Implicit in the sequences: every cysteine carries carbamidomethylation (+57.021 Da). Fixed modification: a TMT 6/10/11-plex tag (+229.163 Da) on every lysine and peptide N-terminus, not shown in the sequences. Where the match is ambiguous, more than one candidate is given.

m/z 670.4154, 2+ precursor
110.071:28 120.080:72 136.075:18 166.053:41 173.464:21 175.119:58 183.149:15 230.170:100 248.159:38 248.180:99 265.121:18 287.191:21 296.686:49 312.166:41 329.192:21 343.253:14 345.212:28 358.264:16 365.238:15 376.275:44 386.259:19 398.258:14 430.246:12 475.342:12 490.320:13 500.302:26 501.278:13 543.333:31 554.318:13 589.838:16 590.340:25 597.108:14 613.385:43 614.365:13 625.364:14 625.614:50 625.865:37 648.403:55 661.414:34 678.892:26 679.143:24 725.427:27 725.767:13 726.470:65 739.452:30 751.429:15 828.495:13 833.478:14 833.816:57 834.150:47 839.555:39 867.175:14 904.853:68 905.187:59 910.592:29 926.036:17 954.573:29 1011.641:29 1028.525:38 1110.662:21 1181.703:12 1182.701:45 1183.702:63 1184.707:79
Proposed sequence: GVNILIATPGR (uncertain, 50%); else GVNLLIATPGR (uncertain, 50%)
Observed mass: 1338.816 Da
Annotation for the first candidate:
- intact tag, 230.170
- b(5), 726.470
- y(1), 175.119
- b(4), 613.385
- y(3)-NH3, 312.166
- b(6), 839.555
- parent-H2O^2, 661.414
- y(9), 954.573
- b(7), 910.592
- b(8), 1011.641
- b(3), 500.302
- y(3), 329.192
- b(1), 287.191
- b(2), 386.259
- a(2), 358.264
- y(5), 501.278
- y(6), 614.365
- y(4), 430.246

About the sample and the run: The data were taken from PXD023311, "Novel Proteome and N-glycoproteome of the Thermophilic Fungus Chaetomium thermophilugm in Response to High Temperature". Organism: Thermochaetoides thermophila. Sample conditions: strain: CGMCC 3.17990; material: mycelium; medium: CCM medium; time: 3 days growth; temperature: 30, 50 and 55 °C mixed in one TMT set; fraction: 18. Cleaved with trypsin. Mass spectrometer Q Exactive Plus, fragmentation HCD.